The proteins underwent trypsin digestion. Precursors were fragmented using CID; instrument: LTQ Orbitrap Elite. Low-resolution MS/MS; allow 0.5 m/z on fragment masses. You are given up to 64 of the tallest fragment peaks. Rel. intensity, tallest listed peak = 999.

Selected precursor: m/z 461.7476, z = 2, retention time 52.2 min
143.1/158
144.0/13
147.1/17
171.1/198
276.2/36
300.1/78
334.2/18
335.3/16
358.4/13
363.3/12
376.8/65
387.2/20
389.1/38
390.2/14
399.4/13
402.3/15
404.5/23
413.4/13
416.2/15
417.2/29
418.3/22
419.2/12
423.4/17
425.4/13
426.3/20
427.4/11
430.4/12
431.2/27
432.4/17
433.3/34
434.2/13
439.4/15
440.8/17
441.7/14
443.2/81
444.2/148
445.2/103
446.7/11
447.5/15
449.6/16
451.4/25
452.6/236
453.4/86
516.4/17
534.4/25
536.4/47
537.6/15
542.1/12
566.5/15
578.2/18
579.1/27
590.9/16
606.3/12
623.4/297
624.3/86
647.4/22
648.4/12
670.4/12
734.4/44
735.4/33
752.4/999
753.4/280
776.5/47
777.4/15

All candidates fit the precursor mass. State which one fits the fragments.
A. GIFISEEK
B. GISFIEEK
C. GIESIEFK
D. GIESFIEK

Which one? D, GIESFIEK.

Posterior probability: 99%
Annotated peaks:
143.1 a2
171.1 b2
276.2 y2
300.1 b3
376.8 y6^2+
387.2 b4
389.1 y3
390.2 y3 M+1
433.3 y7^2+
452.6 p-H2O^2+
534.4 b5
536.4 y4
537.6 y4 M+1
623.4 y5
624.3 y5 M+1
647.4 b6
648.4 b6 M+1
734.4 y6-H2O
752.4 y6
753.4 y6 M+1
776.5 b7
777.4 b7 M+1